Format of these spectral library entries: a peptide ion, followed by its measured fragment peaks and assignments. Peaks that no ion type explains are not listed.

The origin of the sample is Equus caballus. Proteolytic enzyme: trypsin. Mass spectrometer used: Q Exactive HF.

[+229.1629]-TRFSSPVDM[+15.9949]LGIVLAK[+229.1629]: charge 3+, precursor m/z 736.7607
120.081	12	F immonium
143.118	5	int(LG-CO)
171.113	7	int(LG)
230.170	100	tag ion
312.155	6	int(PVD)
376.276	48	y1
447.313	54	y2
502.789	5	b7(2+)
560.304	78	b8(2+)
560.396	51	y3
633.821	28	b9(2+)
659.465	41	y4
690.361	5	b10(2+)
715.433	5	p-CH4SO(3+)
718.874	22	b11(2+)
772.548	9	y5
775.417	5	b12(2+)
775.916	5	b12(2+) iso1
791.424	5	b5-NH3
829.570	24	y6
942.655	5	y7
1025.691	4	y8-CH4SO
1119.601	16	b8
1202.639	5	b9-CH4SO
1372.750	5	b11-CH4SO
Confidence: high, 99%

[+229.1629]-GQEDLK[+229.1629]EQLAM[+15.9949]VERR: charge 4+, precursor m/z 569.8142
112.087	6	R-NH3 immonium
166.114	31	y2(2+)
175.119	38	y1
230.170	51	tag ion
314.193	4	y2-NH3
331.219	7	y2
415.250	10	b2
443.236	5	y3-NH3
542.303	6	y4-NH3
544.292	10	b3
553.817	95	p-CH4SO(4+)
554.067	100	p-CH4SO(4+) iso1
565.334	30	b6(2+)
629.855	25	b7(2+)
642.368	9	y5-CH4SO
659.319	55	b4
685.377	16	b8-NH3(2+)
693.885	30	b8(2+)
713.406	8	y6-CH4SO
750.426	7	b9(2+)
772.407	5	b5
785.944	8	b10(2+)
Confidence: high, 99%

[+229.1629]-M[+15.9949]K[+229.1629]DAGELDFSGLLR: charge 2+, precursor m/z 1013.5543
175.119	20	y1
230.170	28	tag ion
271.176	3	y2-NH3
458.309	3	y4
692.408	35	y6
785.491	16	b3-CH4SO
807.433	2	y7
825.458	2	y13(2+)
849.493	2	b3
920.520	5	b4
981.556	100	p-CH4SO(2+)
1042.592	3	b6-CH4SO
1106.587	4	b6
1177.621	17	y11
1270.704	16	b8-CH4SO
1292.648	3	y12
1293.654	3	y12 iso1
1334.706	2	b8
1649.899	2	y13
Confidence: high, 99%